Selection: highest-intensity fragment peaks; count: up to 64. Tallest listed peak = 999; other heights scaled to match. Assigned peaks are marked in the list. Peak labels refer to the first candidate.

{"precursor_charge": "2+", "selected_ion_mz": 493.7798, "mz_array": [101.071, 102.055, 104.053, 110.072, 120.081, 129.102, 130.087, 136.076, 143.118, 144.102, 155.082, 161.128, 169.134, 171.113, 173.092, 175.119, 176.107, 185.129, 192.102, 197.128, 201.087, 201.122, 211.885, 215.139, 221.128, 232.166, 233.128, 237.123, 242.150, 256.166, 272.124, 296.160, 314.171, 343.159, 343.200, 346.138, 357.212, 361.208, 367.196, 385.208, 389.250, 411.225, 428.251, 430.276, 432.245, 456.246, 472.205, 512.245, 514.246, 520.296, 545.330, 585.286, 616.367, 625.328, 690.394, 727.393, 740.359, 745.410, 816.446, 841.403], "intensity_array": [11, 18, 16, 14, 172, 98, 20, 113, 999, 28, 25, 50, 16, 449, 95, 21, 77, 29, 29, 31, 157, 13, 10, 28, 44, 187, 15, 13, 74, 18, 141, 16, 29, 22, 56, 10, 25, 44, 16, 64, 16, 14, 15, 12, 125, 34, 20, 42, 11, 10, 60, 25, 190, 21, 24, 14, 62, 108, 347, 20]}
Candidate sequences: unassigned

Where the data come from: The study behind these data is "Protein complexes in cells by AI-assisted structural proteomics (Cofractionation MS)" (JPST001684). The sample comes from Bacillus subtilis subsp. subtilis str. 168. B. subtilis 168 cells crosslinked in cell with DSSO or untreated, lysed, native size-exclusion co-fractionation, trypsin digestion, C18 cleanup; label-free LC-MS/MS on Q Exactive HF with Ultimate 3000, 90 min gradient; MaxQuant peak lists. Sample details: strain: 168. The proteins underwent trypsin digestion.